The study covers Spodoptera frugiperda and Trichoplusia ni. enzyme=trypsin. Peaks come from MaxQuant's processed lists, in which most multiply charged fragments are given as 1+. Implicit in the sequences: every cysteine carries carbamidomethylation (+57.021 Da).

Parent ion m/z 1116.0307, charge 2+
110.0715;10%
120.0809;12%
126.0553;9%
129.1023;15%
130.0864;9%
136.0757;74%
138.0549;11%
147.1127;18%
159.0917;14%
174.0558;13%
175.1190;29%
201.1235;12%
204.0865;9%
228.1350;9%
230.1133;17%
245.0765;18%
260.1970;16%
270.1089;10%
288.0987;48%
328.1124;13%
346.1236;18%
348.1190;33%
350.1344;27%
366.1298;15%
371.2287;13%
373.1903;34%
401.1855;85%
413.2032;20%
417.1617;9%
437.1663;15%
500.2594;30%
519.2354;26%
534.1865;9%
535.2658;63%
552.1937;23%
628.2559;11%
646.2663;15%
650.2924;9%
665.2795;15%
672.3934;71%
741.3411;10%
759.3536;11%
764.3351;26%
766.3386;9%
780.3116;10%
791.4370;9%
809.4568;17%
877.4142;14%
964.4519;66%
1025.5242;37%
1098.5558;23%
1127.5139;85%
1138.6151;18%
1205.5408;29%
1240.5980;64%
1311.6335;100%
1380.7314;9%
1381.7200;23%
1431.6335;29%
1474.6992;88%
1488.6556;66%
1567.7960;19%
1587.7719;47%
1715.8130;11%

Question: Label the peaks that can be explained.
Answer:
147.11  y1 +K
260.20  y2 +I
672.39  y6
809.46  y7 +H
1025.52  y9 +SE
1138.62  y10 +I
366.13  b3 +DSY
437.17  b4 +A
552.19  b5 +D
665.28  b6 +L
129.10  y1-H2O
130.09  y1-NH3
371.23  y3-H2O
791.44  y7-H2O
348.12  b3-H2O
534.19  b5-H2O
350.13  internal YAD
413.20  internal PSVE
110.07  immonium H
136.08  immonium Y
159.09  immonium W

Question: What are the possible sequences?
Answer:
1. DSYADLWNQISEHPSVEIK (firm)

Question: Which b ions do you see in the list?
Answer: b3, b4, b5 and b6.

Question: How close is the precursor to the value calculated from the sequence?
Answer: The theoretical m/z is 1116.0344, which gives an error of -3.3 ppm.